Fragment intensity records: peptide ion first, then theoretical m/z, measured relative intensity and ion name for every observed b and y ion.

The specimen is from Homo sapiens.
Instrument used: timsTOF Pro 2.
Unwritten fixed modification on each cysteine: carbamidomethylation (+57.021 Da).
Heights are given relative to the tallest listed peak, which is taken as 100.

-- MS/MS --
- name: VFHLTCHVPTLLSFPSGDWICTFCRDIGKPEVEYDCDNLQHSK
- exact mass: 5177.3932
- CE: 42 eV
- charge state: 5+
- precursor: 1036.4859
m/z,Abund (%),Ion
371.204,56,y3
497.750,82,b8(2+)
546.276,62,b9(2+)
596.800,79,b10(2+)
653.342,68,b11(2+)
709.884,63,b12(2+)
753.400,74,b13(2+)
826.935,68,b14(2+)
895.424,52,b7
994.493,38,b8
1232.055,35,y20(2+)
1234.598,100,b21(2+)
1652.862,29,b14

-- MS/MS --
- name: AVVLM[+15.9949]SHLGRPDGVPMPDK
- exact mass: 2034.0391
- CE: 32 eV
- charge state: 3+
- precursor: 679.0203
m/z,Abund (%),Ion
377.699,39,b7(2+)
530.301,31,b5
556.282,47,y10(2+)
641.335,37,y12(2+)
675.353,5,b13(2+)
686.354,52,y6
754.392,40,b7
773.414,25,b15(2+)
826.898,37,y15(2+)
867.476,4,b8
883.440,52,y16(2+)
932.974,100,y17(2+)
1168.578,25,y11
1349.699,20,b13

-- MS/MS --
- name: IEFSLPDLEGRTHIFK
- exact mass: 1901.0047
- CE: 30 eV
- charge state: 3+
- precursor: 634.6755
m/z,Abund (%),Ion
243.134,24,b2
294.181,9,y2
390.202,18,b3
407.265,12,y3
477.234,13,b4
494.272,16,y8(2+)
544.324,10,y4
550.814,16,y9(2+)
590.318,12,b5
629.327,17,b11(2+)
645.372,6,y5
656.854,79,y11(2+)
713.396,34,y12(2+)
756.912,25,y13(2+)
801.473,12,y6
802.398,13,b7
804.923,7,b14(2+)
830.446,100,y14(2+)
858.494,10,y7
878.457,12,b15(2+)
894.968,30,y15(2+)
1100.621,5,y9
1215.648,9,y10
1312.701,11,y11
1425.785,4,y12

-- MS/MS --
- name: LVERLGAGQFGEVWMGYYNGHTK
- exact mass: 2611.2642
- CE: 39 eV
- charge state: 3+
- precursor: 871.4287
m/z,Abund (%),Ion
342.202,35,b3
556.284,41,y5
564.812,25,b11(2+)
629.333,56,b12(2+)
742.835,11,y12(2+)
771.907,34,b14(2+)
796.468,100,b8
882.410,23,y7
924.526,36,b9
939.432,41,y8
1256.552,29,y10
1356.727,24,b13

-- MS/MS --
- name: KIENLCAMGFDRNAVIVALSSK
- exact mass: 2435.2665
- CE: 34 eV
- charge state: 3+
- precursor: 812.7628
m/z,Abund (%),Ion
321.177,59,y3
505.298,41,y5
598.356,70,b5
717.451,63,y7
804.432,66,y15(2+)
816.519,42,y8
839.951,20,y16(2+)
860.419,100,b15(2+)
916.961,70,b16(2+)
919.966,63,y17(2+)
960.464,74,b8
966.495,57,b17(2+)
1001.599,57,y10
1033.530,67,y19(2+)
1058.556,74,b19(2+)
1098.051,52,y20(2+)
1154.593,51,y21(2+)